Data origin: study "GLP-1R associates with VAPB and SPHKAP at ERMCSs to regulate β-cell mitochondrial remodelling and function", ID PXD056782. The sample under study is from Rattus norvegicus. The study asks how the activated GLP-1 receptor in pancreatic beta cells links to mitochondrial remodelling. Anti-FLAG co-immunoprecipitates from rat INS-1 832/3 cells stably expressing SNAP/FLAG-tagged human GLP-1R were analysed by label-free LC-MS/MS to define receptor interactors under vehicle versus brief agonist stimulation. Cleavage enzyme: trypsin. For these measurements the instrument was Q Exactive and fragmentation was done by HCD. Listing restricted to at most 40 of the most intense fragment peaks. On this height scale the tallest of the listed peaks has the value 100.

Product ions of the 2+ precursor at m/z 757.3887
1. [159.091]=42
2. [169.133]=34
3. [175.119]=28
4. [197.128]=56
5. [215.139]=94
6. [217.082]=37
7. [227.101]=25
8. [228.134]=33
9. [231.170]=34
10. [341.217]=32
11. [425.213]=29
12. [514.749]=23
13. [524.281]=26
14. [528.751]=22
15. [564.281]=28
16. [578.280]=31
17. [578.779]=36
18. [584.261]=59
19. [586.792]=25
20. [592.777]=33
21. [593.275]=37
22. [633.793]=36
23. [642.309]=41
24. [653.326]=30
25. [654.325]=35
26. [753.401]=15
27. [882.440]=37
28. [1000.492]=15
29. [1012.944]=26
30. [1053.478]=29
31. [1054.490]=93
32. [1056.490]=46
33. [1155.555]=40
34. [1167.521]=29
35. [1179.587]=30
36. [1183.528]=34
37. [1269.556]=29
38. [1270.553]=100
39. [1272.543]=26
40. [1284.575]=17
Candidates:
- VPEEEKETNVQVL (moderate, 65%)
Marked peaks:
- 169.13: a2
- 197.13: b2
- 231.17: y2
- 341.22: y3-H2O
- 528.75: b9²⁺
- 578.28: b10²⁺
- 578.78: b10²⁺ 13C
- 584.26: b5
- 633.79: b11-NH3²⁺
- 642.31: b11²⁺
- 1056.49: b9
- 1155.56: b10